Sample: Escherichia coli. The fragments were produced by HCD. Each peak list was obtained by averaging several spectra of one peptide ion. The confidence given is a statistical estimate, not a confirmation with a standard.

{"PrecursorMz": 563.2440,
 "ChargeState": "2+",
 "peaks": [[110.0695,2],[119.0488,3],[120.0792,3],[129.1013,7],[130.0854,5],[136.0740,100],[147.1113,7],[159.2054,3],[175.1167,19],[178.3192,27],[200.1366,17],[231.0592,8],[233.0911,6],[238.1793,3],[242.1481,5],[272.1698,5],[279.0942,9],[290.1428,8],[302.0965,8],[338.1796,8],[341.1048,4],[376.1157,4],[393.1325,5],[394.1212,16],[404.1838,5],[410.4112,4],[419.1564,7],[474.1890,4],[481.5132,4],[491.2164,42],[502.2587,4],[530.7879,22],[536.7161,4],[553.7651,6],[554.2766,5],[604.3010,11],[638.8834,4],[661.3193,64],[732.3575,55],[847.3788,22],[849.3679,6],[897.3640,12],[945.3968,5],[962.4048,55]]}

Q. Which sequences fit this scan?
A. YN(+0.98)DAGISNDR (99%)

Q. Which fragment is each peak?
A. 136.07 (Y immonium); 175.12 (y1); 231.06 (int(N(+0.98)D)); 242.15 (int(AGI)); 279.09 (b2); 290.14 (y2); 302.10 (int(N(+0.98)DA)); 376.12 (b3-H2O); 394.12 (b3); 404.18 (y3); 474.19 (y4-NH3); 491.22 (y4); 604.30 (y5); 661.32 (y6); 732.36 (y7); 847.38 (y8); 962.40 (y9)

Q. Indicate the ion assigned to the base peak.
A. Identity of m/z 136.0740: Y immonium - the immonium ion of tyrosine.

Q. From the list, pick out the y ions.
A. y1, y2, y3, y4, y5, y6, y7, y8 and y9.